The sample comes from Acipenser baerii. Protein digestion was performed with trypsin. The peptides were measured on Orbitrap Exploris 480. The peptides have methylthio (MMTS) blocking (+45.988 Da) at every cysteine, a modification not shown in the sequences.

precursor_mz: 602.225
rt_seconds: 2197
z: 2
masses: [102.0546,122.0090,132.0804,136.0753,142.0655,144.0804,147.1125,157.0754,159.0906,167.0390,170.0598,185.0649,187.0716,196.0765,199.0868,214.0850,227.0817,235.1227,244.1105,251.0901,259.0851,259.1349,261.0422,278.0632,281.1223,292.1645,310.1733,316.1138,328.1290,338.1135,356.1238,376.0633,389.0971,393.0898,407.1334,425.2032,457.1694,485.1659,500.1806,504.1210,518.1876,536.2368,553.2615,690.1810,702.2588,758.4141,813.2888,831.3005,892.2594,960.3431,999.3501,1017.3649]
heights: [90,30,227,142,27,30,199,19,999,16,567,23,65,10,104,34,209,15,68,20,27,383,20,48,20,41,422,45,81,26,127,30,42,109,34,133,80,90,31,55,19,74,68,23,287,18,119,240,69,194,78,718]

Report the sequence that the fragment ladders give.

The precursor appears at m/z 602.225 with charge 2+; its neutral mass is 1202.435 Da.

y ladder (C-terminus first), start = water + proton (19.018):
y1 147.1125: +128.0947 = K
y2 310.1733: +163.0608 = Y
y3 425.2032: +115.0299 = D
y4 553.2615: +128.0583 = Q
y5 702.2588: +148.9973 = C(+45.99)
y6 831.3005: +129.0417 = E
y7 960.3431: +129.0426 = E
y8 1017.3649: +57.0218 = G
The last y ion falls 186.08 short of MH+, which corresponds to W

For the matched peptide, WGEECQDYK, the calculated mass is 1202.437 Da.

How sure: very high, 99%
Annotation:
- 102.0546: immonium E
- 136.0753: immonium Y
- 147.1125: y1
- 159.0906: immonium W
- 187.0716: int GE
- 244.1105: b2
- 278.0632: int CQ
- 292.1645: y2-H2O
- 310.1733: y2
- 316.1138: int GEE
- 393.0898: int CQD
- 425.2032: y3
- 500.1806: y8-H2O++
- 536.2368: y4-NH3
- 553.2615: y4
- 702.2588: y5
- 813.2888: y6-H2O
- 831.3005: y6
- 960.3431: y7
- 999.3501: y8-H2O
- 1017.3649: y8